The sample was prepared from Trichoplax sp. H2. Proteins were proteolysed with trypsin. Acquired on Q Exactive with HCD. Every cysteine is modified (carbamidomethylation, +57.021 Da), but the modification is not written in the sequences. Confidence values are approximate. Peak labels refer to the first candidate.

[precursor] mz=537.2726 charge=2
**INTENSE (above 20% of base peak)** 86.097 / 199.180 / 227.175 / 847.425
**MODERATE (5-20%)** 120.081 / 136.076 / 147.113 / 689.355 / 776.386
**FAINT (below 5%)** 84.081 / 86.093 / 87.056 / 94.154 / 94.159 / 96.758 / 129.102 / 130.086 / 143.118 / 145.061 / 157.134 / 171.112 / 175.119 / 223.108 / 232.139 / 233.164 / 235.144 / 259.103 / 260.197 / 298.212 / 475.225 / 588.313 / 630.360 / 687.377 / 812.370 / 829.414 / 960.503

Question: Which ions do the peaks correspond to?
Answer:
* 147.113 = y1 +K
* 260.197 = y2 +I
* 630.360 = y5 +PSW
* 687.377 = y6 +G
* 145.061 = b2 +SG
* 259.103 = b3 +N
* 129.102 = y1-H2O
* 130.086 = y1-NH3
* 84.081 = K-NH3 immonium
* 86.097 = L/I immonium
* 87.056 = N immonium

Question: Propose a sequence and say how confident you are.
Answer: SGNQGPSWIK
Certainty: 0.99
Further peaks fit a co-eluting peptide: IIASTLNEGR (2+, m/z 537.30): y1 175.119, b2 227.175, y2 232.139, b3 298.212, y4 475.225, y5 588.313, y6 689.355, y7 776.386, y8 847.425, y9 960.503